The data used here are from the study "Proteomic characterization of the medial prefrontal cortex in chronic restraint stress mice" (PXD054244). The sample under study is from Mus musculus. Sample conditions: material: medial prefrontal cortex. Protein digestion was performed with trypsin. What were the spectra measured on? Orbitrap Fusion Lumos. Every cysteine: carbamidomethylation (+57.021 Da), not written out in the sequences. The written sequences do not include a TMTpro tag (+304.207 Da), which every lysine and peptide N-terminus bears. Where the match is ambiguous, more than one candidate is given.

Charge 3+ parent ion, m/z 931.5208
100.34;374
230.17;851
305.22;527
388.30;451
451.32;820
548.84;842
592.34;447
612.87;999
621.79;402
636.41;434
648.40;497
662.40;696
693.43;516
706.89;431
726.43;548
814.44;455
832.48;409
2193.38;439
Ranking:
- KIMDQVQQASSTSSGANK, probable
PTMs: only the fixed ones; Calculated mass: 2791.5320 Da; Precursor mass error: +3.1 ppm; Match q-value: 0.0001; Source protein: Adenomatous polyposis coli protein (Apc, Q61315)
What each peak is: 305.22 (cleaved tag); 451.32 (y1); 548.84 (b4^2); 612.87 (b5^2); 636.41 (y3); 662.40 (b6^2); 693.43 (y4); 726.43 (b7^2)